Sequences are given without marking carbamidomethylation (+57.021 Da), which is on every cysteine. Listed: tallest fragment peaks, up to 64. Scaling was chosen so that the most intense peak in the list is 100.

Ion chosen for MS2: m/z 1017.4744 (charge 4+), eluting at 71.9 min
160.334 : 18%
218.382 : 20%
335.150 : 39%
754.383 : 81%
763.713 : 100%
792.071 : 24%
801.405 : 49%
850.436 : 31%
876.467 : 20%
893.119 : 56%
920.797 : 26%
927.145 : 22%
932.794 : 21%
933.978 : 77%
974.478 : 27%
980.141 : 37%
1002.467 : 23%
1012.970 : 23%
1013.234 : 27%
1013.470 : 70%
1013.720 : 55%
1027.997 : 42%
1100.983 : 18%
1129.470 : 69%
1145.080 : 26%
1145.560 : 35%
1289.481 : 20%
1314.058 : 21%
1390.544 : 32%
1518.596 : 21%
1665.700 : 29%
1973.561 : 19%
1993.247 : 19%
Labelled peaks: 335.150 = y2 +CR, 1129.470 = y9, 1289.481 = y10 +C, 1390.544 = y11 +T, 1518.596 = y12 +Q, 1665.700 = y13 +F, 1100.983 = y18(2+), 850.436 = b7, 876.467 = b16(2+), 933.978 = b17(2+) +D, 1027.997 = b19(2+) +MG, 1145.080 = b21(2+) +PH, 763.713 = b21(3+), 801.405 = b22(3+) +I, 893.119 = b24(3+) +FQ, 980.141 = b26(3+) +TC, 1012.970 = p-18(4+), 1013.234 = p-17(4+)
Top candidate: YGRRPYGVGLLIAGYDDMGPHIFQTCPSANYFDCR
Reliability: 90%
Competing matches: none
Chemical formula: C181H264N50O52S3
Calculated mass: 4065.8713 Da
Share of listed intensity explained: 60%
Order not fixed by the main ion series: Y1-G7, V8-D16, M18-G19, P20-H21, P27-D33, C34-R35

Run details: The study's record names Homo sapiens and Mus musculus. Experimental condition: strain: C57BL/6; material: cerebellum; genotype: wild type; extract: whole tissue lysate (8 M urea); method: Orbitrap Exploris 480. Proteolysis: trypsin. Peptide fragmentation: HCD.